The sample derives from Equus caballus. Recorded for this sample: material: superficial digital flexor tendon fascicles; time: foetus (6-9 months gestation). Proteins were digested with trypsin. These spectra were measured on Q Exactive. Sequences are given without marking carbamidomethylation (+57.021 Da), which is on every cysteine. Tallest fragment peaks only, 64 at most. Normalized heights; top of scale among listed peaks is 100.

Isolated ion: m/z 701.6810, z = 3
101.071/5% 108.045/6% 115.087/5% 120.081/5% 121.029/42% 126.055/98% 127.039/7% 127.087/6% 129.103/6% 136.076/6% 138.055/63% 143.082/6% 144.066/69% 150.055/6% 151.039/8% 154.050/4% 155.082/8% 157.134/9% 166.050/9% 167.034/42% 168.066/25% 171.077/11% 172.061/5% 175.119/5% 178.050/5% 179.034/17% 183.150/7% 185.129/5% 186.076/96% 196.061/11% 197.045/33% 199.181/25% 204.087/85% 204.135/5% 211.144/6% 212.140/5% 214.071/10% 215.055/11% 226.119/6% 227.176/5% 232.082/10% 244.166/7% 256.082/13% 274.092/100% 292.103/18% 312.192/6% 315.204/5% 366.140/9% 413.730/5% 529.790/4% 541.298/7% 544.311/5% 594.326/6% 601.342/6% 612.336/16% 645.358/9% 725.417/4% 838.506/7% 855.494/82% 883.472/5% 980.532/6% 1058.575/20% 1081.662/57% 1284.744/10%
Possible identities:
1) LIPLTTQAPK plus O-linked sugar of composition HexNAc2Hex2NeuAc1 (+1021.360 Da), site not determined (confidence 90%)
Observed mass: 2102.021 Da
Peaks accounted for: {"101.071": "imm(Q)", "129.103": "y1-H2O+", "138.055": "oxonium HexNAc fragment", "144.066": "oxonium HexNAc fragment", "168.066": "oxonium HexNAc-2H2O", "183.150": "internal-IP-CO", "186.076": "oxonium HexNAc-H2O", "199.181": "a2+", "204.087": "oxonium HexNAc", "211.144": "internal-IP", "227.176": "b2+", "244.166": "y2+", "274.092": "oxonium NeuAc-H2O", "292.103": "oxonium NeuAc", "312.192": "internal-PLT", "315.204": "y3+", "366.140": "oxonium HexHexNAc", "541.298": "internal-PLTTQ", "544.311": "y5+", "612.336": "internal-PLTTQA", "645.358": "y6+", "838.506": "b8+", "855.494": "y8+", "1081.662": "Y0+", "1284.744": "Y1+"}